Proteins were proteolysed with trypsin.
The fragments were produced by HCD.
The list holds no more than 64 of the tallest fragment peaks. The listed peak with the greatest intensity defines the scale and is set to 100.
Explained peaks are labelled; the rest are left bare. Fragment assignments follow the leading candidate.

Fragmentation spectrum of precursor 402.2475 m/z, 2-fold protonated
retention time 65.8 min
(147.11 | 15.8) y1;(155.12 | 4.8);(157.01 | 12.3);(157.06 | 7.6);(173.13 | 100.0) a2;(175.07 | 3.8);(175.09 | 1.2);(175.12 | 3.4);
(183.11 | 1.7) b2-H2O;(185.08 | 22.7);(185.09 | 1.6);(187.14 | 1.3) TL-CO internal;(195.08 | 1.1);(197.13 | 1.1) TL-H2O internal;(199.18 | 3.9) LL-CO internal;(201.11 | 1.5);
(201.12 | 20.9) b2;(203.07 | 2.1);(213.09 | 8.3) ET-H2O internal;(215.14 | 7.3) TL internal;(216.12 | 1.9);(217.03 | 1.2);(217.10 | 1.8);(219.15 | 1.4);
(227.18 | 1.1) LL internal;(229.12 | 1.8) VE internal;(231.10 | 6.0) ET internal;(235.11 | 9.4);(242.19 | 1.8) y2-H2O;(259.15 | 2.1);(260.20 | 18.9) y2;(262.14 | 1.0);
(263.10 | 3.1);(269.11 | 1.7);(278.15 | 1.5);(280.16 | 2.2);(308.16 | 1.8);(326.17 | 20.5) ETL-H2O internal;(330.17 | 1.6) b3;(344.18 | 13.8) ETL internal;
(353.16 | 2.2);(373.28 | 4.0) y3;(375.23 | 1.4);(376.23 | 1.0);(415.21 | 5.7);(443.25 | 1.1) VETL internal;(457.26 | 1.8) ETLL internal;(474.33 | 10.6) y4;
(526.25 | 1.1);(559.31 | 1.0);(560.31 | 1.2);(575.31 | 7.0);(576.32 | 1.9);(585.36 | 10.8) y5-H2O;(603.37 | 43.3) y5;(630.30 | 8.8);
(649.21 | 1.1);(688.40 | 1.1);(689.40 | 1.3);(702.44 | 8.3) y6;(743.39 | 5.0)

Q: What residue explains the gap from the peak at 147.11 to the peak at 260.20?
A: A difference of 113.09 is observed; it matches leucine or isoleucine (L/I), residue mass 113.08.

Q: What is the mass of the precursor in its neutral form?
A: Taking the proton mass 1.00728 off the m/z and then multiplying by 2 gives 802.480 Da.

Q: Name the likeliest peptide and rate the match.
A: TVETLLK
Match confidence: near certain